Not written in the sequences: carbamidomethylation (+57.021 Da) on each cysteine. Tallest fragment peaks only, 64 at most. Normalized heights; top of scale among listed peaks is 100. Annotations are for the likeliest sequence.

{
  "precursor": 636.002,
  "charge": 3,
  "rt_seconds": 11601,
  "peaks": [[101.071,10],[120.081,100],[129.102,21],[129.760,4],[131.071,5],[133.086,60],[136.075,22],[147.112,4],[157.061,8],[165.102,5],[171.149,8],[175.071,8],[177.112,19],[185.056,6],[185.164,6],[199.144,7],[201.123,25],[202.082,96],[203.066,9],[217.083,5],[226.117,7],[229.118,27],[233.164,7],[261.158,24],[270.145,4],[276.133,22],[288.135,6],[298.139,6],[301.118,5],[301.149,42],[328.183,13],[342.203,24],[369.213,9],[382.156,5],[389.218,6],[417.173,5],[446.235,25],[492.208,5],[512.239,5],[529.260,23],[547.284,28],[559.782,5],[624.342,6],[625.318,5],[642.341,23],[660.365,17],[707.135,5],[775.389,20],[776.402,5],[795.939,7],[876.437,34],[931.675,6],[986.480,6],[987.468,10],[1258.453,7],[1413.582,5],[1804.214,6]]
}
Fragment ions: 101.071 [immonium Q] | 120.081 [immonium F] | 129.102 [y1-H2O] | 147.112 [y1] | 185.056 [b2-NH3] | 201.123 [int LD-CO] | 202.082 [b2] | 217.083 [int TD] | 229.118 [int LD] | 261.158 [y2] | 276.133 [int FQ] | 301.149 [b3] | 328.183 [int VLD] | 342.203 [int LDI] | 389.218 [y3] | 446.235 [y4] | 492.208 [int FQTD] | 512.239 [b5-NH3] | 529.260 [b5] | 547.284 [y5] | 624.342 [b6-H2O] | 625.318 [b6-NH3] | 642.341 [b6] | 660.365 [y6] | 775.389 [y7] | 876.437 [y8] | 986.480 [y9-H2O] | 987.468 [y9-NH3]
Peptide call: SNVLDIIFQTDLTGQNK (prob. 99%)
Backbone bonds with an ion: 12 of 16 | Observed mass: 1904.984 Da

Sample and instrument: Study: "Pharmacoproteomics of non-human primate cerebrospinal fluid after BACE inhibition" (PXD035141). The specimen is from Macaca mulatta. Sample details: material: cerebrospinal fluid. The peptides result from digestion with trypsin. Acquisition details: instrument Q Exactive, fragmentation HCD.